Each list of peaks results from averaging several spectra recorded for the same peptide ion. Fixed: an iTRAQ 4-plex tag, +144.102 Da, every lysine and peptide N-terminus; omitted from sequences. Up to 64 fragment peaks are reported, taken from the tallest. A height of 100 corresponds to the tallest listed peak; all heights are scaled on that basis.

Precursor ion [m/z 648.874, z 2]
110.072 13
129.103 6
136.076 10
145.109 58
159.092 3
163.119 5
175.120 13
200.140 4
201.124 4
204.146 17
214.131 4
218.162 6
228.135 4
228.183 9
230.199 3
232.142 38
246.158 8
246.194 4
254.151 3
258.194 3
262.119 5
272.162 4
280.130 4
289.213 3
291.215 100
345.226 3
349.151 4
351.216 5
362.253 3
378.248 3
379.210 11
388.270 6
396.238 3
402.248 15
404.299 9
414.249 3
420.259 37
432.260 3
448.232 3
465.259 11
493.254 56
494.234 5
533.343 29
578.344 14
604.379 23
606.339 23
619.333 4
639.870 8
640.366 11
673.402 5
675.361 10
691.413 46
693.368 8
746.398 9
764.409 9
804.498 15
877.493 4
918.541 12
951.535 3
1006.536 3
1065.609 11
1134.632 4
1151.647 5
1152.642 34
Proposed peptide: SFNLSALEK, probability 0.99
Modifications: only the fixed ones
Formula: C53[13C]6H97N13[15N]2O17
Theoretical neutral mass: 1295.7329 Da
Share of listed intensity explained: 76%
Bonds covered: 8 of 8
Peak labels:
y1 291.22
intact tag 145.11
b3 493.25
y5 691.41
b1 232.14
y2 420.26
y3 533.34
y4 604.38
b4 606.34
a1 204.15
y6 804.50
y2-18 402.25
a4 578.34
y7 918.54
a3 465.26
y8 1065.61
parent-17^2+ 640.37
b2 379.21
b5-18 675.36
b6-18 746.40
b6 764.41
b5 693.37
parent-18^2+ 639.87
a2 351.22
y5-18 673.40
internal-FN 262.12
internal-NL-28 200.14
internal-NL 228.14
b7 877.49
internal-LSA 272.16
internal-LS 201.12
b8 1006.54
internal-LSA-18 254.15

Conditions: The material is from Plasmodium falciparum. Fragmentation: HCD.